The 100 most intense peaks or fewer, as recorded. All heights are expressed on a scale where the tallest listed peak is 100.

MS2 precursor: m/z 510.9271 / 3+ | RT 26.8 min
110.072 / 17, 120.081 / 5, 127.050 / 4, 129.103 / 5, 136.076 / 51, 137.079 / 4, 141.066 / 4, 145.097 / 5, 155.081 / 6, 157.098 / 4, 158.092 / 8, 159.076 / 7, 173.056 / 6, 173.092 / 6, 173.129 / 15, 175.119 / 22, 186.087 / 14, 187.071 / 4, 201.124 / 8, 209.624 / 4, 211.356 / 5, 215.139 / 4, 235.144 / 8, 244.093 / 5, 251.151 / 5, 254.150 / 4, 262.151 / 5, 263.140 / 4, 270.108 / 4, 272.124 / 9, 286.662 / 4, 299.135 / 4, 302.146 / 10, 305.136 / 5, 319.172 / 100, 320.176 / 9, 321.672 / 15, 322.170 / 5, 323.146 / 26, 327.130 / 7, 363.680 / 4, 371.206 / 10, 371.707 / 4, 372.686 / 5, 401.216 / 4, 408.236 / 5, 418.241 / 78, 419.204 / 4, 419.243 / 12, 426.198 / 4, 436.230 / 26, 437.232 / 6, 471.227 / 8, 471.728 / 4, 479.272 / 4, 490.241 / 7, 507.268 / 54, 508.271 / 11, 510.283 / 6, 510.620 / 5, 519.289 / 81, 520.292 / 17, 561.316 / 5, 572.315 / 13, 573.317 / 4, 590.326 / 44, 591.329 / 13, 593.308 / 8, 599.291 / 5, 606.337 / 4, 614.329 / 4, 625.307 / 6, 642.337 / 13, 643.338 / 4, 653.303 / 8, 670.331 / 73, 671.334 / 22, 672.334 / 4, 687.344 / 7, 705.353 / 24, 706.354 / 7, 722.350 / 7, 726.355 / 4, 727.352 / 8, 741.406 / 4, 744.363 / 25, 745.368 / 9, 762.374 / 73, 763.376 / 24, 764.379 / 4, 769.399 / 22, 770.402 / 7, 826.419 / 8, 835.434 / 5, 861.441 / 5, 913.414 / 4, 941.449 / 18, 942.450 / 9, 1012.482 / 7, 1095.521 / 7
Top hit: ANHLAYVGDATVGSR (confidence 99%)
Molecular formula: C65H103N21O22 | Theoretical neutral mass: 1529.7587 Da | Intensity explained: 88% | Cleavages seen: 13 of 14 | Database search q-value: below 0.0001 | Species: Cupriavidus necator | Order not shown by the fragments: A1-N2
Peak identities:
ion	m/z
imm. H	110.07
int VG-28	129.10
imm. Y	136.08
imm. Y 13C	137.08
int AT-28	145.10
int AT-18	155.08
int VG	157.10
a2	158.09
int DA-28	159.08
int GD	173.06
int AT	173.09
int TV-28	173.13
y1	175.12
b2	186.09
int DA	187.07
int TV	201.12
y4^2	209.62
int YV-28	235.14
int GDA	244.09
int HL	251.15
y2	262.15
int YV	263.14
int VGD	272.12
y6-18^2	286.66
y3-17	302.15
b3-18	305.14
y3	319.17
y3 13C	320.18
b3	323.15
y8-18^2	372.69
y4-17	401.22
a4	408.24
y4	418.24
b4-17	419.20
y4 13C	419.24
b4	436.23
b4 13C	437.23
b9^2	471.23
b9^2 13C	471.73
a5	479.27
b5-17	490.24
b5	507.27
b5 13C	508.27
y5	519.29
y5 13C	520.29
y6-18	572.32
y6-18 13C	573.32
y6	590.33
y6 13C	591.33
a6	642.34
a6 13C	643.34
b6-17	653.30
b6	670.33
b6 13C	671.33
b6 13C2	672.33
y7-18	687.34
y7	705.35
y7 13C	706.35
a7	741.41
y8-18	744.36
y8-18 13C	745.37
y8	762.37
y8 13C	763.38
y8 13C2	764.38
b7	769.40
b7 13C	770.40
b8	826.42
y9	861.44
b9	941.45
b9 13C	942.45
b10	1012.48

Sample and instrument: Taxon: Cupriavidus necator H16. The study asks how the chemolithoautotroph Cupriavidus necator H16 allocates its proteome across growth conditions. Cells were grown in chemostats limited by fructose, formate, succinate or ammonium, with the dilution (growth) rate raised stepwise from 0.05 to 0.25 per hour. Steady-state proteomes were quantified label-free and used to constrain a resource balance analysis model. Conditions of this sample: strain: H16 (DSM 428); genome: GCA_000009285.2; material: whole cells; setting: chemostat steady state; medium: minimal medium, ammonium limitation (fructose carbon source); dilution rate: 0.20 per hour. The enzyme used for digestion was trypsin. The peptide ions were fragmented by HCD; the mass spectrometer was Q Exactive HF.